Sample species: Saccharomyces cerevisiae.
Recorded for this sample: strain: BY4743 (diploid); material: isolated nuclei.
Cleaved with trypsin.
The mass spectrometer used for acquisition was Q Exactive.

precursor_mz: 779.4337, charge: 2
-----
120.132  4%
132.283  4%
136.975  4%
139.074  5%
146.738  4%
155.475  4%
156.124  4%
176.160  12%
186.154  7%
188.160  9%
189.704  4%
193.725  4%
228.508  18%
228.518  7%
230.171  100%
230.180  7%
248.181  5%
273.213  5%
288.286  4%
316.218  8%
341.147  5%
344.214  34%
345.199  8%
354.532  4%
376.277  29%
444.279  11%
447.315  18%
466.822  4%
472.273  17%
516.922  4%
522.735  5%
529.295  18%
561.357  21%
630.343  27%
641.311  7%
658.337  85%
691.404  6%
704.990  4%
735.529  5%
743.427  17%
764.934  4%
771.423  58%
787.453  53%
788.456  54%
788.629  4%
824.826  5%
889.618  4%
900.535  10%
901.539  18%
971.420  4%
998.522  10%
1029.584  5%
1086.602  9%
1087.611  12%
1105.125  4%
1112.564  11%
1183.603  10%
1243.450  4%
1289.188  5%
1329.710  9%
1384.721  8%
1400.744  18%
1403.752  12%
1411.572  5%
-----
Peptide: [TMT6plex]-NQGELPENAK[TMT6plex] (99%)
Formula: C61[13C]8H114N16[15N]2O22
Theoretical neutral mass: 1556.8564 Da
Error: -2.3 ppm
Share of listed intensity explained: 68%
Bonds covered: 8 of 9
Protein: Eukaryotic translation initiation factor 1A (TIF11, P38912)
Measured neutral mass: 1556.853 Da
Order taken from the database: P6-E7
Explained peaks:
230.171 → whole tag
658.337 → b4
771.423 → b5
788.456 → y5 isotope
787.453 → y5
344.214 → b1
376.277 → y1
630.343 → a4
561.357 → y3
447.315 → y2
529.295 → b3
472.273 → b2
743.427 → a5
1087.611 → y8 isotope
444.279 → a2
900.535 → y6
1086.602 → y8
316.218 → a1
641.311 → b4-NH3
341.147 → int. PEN
1029.584 → y7